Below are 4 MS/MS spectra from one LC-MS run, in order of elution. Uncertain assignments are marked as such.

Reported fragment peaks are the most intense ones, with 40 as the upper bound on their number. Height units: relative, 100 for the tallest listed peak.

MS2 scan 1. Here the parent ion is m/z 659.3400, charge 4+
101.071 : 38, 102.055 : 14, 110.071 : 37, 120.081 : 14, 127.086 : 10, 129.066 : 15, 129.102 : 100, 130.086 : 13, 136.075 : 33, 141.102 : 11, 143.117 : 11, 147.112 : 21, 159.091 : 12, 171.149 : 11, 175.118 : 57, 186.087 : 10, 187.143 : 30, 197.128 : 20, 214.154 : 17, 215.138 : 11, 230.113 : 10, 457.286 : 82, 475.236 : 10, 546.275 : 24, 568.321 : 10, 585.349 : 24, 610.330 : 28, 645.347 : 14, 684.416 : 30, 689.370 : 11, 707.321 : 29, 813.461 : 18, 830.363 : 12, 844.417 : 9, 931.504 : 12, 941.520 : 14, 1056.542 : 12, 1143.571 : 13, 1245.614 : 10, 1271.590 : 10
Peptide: QLTQVHLQQGQQTSDQEVQPGKR as its M+1 isotope
Reliability: favoured, 80%
Alternative assignments: none in contention
Neutral mass: 2633.331 Da (M+1 peak)
Peak labels:
y4+	457.286
y1+	175.118
a1+	101.071
Imm-H	110.071
y6+	684.416
LT-CO internal	187.143
y5+	585.349
LT-H2O internal	197.128
y7+	813.461
a2+	214.154
y8+	941.520
Imm-E	102.055
y10+	1143.571
y9+	1056.542
b8-NH3+	931.504
LT internal	215.138
b6-H2O+	689.370
y5-NH3+	568.321
QG internal	186.087
TQ internal	230.113

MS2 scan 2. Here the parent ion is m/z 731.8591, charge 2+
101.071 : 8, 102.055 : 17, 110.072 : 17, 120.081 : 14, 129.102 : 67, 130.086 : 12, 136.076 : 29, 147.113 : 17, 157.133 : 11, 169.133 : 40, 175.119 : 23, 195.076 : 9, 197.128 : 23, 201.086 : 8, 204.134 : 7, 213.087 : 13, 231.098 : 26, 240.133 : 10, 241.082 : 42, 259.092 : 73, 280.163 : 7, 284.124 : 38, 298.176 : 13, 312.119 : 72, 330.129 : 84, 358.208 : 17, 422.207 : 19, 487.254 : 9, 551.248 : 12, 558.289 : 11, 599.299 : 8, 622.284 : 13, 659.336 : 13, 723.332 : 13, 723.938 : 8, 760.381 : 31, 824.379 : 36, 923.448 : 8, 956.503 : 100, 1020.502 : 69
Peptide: EEALPVTTAEGM(ox)AK
Reliability: secure, 99%
Alternative assignments: none in contention
Monoisotopic mass: 1461.7021 Da
Mass error: +1.0 ppm
Neutral mass: 1461.704 Da
Order not shown by the fragments: G11-A13
Peak labels:
y10-CH4SO+	956.503
b3+	330.129
b2+	259.092
b3-H2O+	312.119
y10+	1020.502
y1-H2O+	129.102
b2-H2O+	241.082
PV-CO internal	169.133
y8+	824.379
y8-CH4SO+	760.381
a2+	231.098
PV internal	197.128
y4+	422.207
y4-CH4SO+	358.208
a1+	102.055
y1+	147.113
y7-CH4SO+	659.336
y7+	723.332
PVT internal	298.176
y6+	622.284
y1-NH3+	130.086
y5+	551.248
y11-H2O++	558.289
y5-CH4SO+	487.254
PVTTAE internal	599.299
y9+	923.448
EA internal	201.086
PVT-H2O internal	280.163

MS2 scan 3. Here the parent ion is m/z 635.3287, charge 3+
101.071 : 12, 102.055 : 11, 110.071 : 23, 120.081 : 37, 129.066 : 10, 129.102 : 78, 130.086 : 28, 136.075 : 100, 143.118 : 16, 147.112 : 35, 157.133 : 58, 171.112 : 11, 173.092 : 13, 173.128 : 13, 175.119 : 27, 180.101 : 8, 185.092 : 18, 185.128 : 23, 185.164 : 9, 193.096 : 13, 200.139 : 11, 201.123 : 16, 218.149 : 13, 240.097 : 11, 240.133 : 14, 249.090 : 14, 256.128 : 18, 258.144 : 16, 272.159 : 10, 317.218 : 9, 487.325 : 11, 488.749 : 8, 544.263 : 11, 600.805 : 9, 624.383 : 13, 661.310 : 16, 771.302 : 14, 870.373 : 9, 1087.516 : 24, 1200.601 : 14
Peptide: ALM(ox)TTAVISTC(cam)DHGIVAK
Reliability: probable, 90%
Alternative assignments: none in contention
Monoisotopic mass: 1902.9543 Da
Mass error: +5.2 ppm
Neutral mass: 1902.964 Da
Order not shown by the fragments: A1-L2, M3-V7, S9-D12, G14-I15
Peak labels:
y1-H2O+	129.102
a2+	157.133
y1+	147.112
y1-NH3+	130.086
y10+	1087.516
b2+	185.128
Imm-H	110.071
y2-NH3+	201.123
y11+	1200.601
y6+	624.383
y2+	218.149
y2-H2O+	200.139
y10++	544.263
y5+	487.325
TAV internal	272.159
y3+	317.218
y11++	600.805

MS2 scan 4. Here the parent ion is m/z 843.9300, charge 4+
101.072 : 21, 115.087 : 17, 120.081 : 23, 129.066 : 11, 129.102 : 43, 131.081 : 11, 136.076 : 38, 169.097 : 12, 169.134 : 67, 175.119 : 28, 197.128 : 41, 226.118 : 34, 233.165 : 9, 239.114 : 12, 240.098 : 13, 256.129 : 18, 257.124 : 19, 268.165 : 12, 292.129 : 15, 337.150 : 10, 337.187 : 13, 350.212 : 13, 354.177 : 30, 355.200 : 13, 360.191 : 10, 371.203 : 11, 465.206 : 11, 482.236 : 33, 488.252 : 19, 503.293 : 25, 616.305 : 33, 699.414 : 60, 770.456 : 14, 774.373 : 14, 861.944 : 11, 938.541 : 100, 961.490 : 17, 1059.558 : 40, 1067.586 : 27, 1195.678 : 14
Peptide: SAPVYQQPQQQPVAQSYGGYKEPAAPVSIQR
Reliability: probable, 90%
Alternative assignments: none in contention
Monoisotopic mass: 3371.6899 Da
Mass error: +0.3 ppm
Neutral mass: 3371.691 Da
Order not shown by the fragments: S1-P3, Y5-Q7, P8-Q11, P12-V13, A14-Q15, S16-Y20, P23-A24, P26-V27, S28-Q30
Peak labels:
y9+	938.541
PV-CO internal	169.134
y6+	699.414
PV internal	197.128
y20++	1059.558
Imm-Y	136.076
QP internal	226.118
PVYQQ internal	616.305
QQPQ internal	482.236
QQP internal	354.177
y1+	175.119
y10+	1067.586
y4+	503.293
Imm-Q	101.072
PVYQ internal	488.252
QQ internal	257.124
b3+	256.129
y18++	961.490
YQ internal	292.129
b7+	774.373
y7+	770.456
y11+	1195.678
y6++	350.212
b4+	355.200
b4-H2O+	337.187
AP internal	169.097
APV internal	268.165
y16++	861.944
a2+	131.081
PVY internal	360.191

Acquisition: The biological source of the sample is Homo sapiens. Fragmented by HCD.